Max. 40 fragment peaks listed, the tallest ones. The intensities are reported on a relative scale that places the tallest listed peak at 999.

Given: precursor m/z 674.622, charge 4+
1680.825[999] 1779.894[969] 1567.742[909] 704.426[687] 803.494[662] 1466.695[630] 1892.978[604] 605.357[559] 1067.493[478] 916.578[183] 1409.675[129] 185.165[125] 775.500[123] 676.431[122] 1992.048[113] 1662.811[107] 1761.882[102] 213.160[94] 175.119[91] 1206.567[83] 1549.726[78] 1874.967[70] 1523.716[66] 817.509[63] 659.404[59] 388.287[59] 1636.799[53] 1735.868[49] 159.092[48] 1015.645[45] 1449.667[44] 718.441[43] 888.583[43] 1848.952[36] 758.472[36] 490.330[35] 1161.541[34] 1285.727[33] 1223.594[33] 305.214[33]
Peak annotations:
Imm-W	159.092
y(1)	175.119
internal VI-CO	185.165
internal VI	213.160
intact tag	305.214
b(2)	490.330
b(3)	605.357
a(4)	676.431
b(4)	704.426
a(5)	775.500
b(5)	803.494
a(6)	888.583
b(6)	916.578
b(7)	1015.645
y(10)	1067.493
y(11)-NH3	1206.567
y(11)	1223.594
y(12)	1409.675
y(13)-NH3	1449.667
y(13)	1466.695
y(14)-H2O	1549.726
y(14)	1567.742
y(15)-H2O	1662.811
y(15)	1680.825
y(16)-H2O	1761.882
y(16)	1779.894
y(17)-H2O	1874.967
y(17)	1892.978
y(18)	1992.048
Putative IDs:
1) (tmtpro)-KGDVVIVLTGWRPGSGFTNTMR (prob. 98%)
Modified residues: a TMTpro tag on the N-terminus
Molecular formula: C114[13C]7H196N32[15N]2O33S
Theoretical neutral mass: 2694.4600 Da
Matched intensity: 94%
Bond coverage: 12 of 21
Measured neutral mass: 2694.459 Da

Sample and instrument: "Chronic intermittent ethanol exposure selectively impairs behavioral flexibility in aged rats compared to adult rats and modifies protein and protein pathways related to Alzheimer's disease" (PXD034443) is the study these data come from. Sample source (organism): Rattus norvegicus. Digested with trypsin. MS instrument: Q Exactive HF.